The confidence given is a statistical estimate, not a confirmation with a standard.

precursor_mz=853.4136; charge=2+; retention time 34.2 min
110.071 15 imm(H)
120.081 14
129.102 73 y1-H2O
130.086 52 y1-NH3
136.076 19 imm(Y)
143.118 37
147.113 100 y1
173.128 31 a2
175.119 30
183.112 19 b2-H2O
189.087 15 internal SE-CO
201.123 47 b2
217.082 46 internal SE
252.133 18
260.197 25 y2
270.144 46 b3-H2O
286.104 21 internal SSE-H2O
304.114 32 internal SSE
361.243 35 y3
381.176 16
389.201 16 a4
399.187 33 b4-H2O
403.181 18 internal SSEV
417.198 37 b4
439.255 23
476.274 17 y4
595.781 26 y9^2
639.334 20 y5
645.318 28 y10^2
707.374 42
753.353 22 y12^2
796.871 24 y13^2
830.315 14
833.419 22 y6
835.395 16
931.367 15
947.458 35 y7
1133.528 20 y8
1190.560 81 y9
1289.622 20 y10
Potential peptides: {"LSSEVGWNH[Carbamidomethyl]YDTIK": 0.90}
Elemental formula: C76H112N20O25
Calculated mass: 1704.8107 Da
Precursor mass error: +1.1 ppm
Share of listed intensity explained: 81%
Bond coverage: 12 of 13
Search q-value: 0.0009
Precursor neutral mass: 1704.813 Da

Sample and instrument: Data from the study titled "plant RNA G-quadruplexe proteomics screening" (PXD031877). Derived from Arabidopsis thaliana. Proteomics screen to find RNA G-quadruplex (rG4) binding proteins in Arabidopsis thaliana. Biotinylated rG4 bait or single-stranded RNA (for comparison) was used to pull down proteins from seedling lysate, with two biological repeats per bait. Biotin-RNA bound to streptavidin beads, pull-down from 7-day-old seedling lysate, elution by boiling in SDS loading buffer, SDS-PAGE, LC-MS/MS (Q Exactive HF-X), spectral counting. Sample details: material: 7-day-old seedling lysate. Cleavage enzyme: trypsin. Instrument of acquisition: Q Exactive HF-X.